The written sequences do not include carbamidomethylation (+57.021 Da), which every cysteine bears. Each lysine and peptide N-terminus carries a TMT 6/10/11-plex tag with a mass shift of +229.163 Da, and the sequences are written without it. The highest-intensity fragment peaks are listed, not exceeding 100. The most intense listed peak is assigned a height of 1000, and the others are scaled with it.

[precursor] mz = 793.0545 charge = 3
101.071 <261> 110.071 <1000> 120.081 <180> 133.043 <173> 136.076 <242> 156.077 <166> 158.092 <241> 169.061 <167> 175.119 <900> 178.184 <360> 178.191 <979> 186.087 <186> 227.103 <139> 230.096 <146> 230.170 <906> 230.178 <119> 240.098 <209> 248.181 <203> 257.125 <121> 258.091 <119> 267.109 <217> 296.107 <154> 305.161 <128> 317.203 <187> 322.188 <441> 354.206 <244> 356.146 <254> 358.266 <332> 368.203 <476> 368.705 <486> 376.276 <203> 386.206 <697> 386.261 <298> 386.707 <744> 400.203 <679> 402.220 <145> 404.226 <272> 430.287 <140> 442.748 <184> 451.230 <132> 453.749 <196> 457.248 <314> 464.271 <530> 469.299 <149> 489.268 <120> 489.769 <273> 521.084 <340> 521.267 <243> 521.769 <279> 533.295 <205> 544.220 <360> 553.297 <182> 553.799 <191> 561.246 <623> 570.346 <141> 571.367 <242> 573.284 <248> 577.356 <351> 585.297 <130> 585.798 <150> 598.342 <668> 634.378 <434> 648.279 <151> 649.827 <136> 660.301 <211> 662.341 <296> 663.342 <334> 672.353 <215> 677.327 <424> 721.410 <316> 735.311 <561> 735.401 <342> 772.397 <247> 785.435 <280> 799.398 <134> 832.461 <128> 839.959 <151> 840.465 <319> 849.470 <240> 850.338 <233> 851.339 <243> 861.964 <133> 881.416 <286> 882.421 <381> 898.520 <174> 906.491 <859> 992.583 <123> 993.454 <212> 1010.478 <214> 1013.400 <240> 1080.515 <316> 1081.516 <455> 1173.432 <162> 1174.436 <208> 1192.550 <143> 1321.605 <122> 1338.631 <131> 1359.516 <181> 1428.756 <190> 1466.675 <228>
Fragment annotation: 101.071 is Q immonium, 110.071 is H immonium, 120.081 is F immonium, 158.092 is y1-NH3, 175.119 is y1, 230.170 is whole tag, 257.125 is int AQG, 305.161 is y2-NH3, 322.188 is y2, 356.146 is int PEE, 358.266 is a2, 386.261 is b2, 400.203 is b5++, 451.230 is y3, 469.299 is b3-CH4SO, 521.267 is b7++, 521.769 is b7++ isotope, 533.295 is b3, 585.297 is b8++, 585.798 is b8++ isotope, 598.342 is b4-CH4SO, 660.301 is y5-NH3, 662.341 is b4, 677.327 is y5, 735.401 is b5-CH4SO, 799.398 is b5, 881.416 is y7, 1080.515 is y9
Best candidate: GVM[+15.9949]EHLEQQAQGFPEEFR 99%
Chemical formula: C101[13C]4H158N27[15N]O33S
Share of listed intensity explained: 33%
Bonds covered: 12 of 17
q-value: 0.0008
Source protein: Spectrin beta chain, erythrocytic (SPTB, P11277)
Protein's organism: Homo sapiens
Measured neutral mass: 2376.142 Da
Order not fixed by the main ion series: G1-V2, L6-E7, A10-Q11, G12-F13, P14-E15

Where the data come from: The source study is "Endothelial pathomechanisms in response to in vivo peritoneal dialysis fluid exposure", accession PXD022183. The sample originates from Homo sapiens. Peptides were produced with trypsin as the protease. Fragmentation by HCD; spectra measured on Q Exactive.